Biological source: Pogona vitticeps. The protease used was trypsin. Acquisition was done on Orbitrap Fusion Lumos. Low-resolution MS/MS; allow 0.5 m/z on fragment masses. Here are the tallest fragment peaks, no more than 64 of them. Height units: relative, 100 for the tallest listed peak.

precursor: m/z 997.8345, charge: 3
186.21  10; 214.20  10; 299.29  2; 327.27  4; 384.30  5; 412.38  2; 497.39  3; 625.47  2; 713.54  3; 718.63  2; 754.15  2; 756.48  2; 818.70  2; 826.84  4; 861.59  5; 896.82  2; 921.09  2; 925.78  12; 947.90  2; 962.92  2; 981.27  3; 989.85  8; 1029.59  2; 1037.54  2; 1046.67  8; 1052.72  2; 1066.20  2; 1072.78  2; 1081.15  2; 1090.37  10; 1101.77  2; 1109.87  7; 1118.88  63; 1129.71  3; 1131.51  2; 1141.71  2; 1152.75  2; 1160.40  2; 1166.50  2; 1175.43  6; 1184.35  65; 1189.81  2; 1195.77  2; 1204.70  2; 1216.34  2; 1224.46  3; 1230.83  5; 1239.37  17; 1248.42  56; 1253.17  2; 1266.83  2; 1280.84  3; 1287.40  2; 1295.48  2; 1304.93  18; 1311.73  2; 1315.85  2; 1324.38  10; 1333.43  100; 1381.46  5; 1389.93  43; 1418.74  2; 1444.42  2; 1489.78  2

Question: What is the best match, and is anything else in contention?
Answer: {"NVIGLQMGSNQGASQAGMTGYGRPRQIIS": 0.99}

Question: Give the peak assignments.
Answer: y6 = 713.54 | y13++ = 718.63 | y14++ = 754.15 | y16++ = 861.59 | y18++ = 925.78 | y19++ = 989.85 | y20++ = 1046.67 | y21++ = 1090.37 | y22++ = 1118.88 | y23++ = 1184.35 | y24++ = 1248.42 | y25++ = 1304.93 | y26++ = 1333.43 | y27++ = 1389.93 | b2 = 214.20 | b3 = 327.27 | b4 = 384.30 | b5 = 497.39 | b6 = 625.47 | b25++ = 1266.83 | y10-NH3 = 1129.71 | y11-NH3 = 1230.83 | y13-NH3 = 1418.74 | y20-H2O++ = 1037.54 | y24-H2O++ = 1239.37 | y26-H2O++ = 1324.38 | a2 = 186.21 | a3 = 299.29

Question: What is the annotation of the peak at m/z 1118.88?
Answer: m/z 1118.88 is due to y22++, that is, the last 22 residues (GSNQGASQAGMTGYGRPRQIIS), charge 2+.

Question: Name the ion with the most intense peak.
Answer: Assignment for m/z 1333.43: y26++, i.e. the last 26 residues (GLQMGSNQGASQAGMTGYGRPRQIIS), charge 2+.